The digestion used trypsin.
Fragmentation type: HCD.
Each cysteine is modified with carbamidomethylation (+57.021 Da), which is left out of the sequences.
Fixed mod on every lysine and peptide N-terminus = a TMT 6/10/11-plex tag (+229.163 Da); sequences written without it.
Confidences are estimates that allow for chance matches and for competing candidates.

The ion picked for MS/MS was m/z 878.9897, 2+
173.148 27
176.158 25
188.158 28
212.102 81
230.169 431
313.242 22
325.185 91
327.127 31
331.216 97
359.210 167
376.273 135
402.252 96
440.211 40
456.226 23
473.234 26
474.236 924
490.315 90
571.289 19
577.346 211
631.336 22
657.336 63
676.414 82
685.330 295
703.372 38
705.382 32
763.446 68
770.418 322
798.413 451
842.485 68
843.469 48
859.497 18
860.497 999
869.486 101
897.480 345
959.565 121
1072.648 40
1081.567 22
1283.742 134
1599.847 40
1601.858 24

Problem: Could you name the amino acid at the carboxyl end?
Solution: Lysine (K)

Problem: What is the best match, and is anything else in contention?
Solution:
- EDPNLVPSVSNK 0.99

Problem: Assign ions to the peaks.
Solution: 376.27 is y1, 490.32 is y2, 577.35 is y3, 676.41 is y4, 763.45 is y5, 860.50 is y6, 959.57 is y7, 1072.65 is y8, 1283.74 is y10, 359.21 is b1, 474.24 is b2, 571.29 is b3, 685.33 is b4, 798.41 is b5, 897.48 is b6, 1081.57 is b8, 842.49 is y6-H2O, 843.47 is y6-NH3, 456.23 is b2-H2O, 331.22 is a1, 657.34 is a4, 770.42 is a5, 869.49 is a6, 212.10 is int(PN), 325.19 is int(PNL), 327.13 is int(DPN), 440.21 is int(DPNL), 230.17 is tag ion

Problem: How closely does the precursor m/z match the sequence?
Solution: Calculated m/z 878.9959 implies an error of -7.1 ppm.

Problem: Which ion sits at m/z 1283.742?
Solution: Ion: y10. m/z: 1283.742. Corresponds to the last 10 residues (PNLVPSVSNK), charge 1+.

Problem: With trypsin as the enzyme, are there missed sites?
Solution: Zero missed sites.

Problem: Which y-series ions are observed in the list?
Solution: y1, y2, y3, y4, y5, y6, y7, y8 and y10.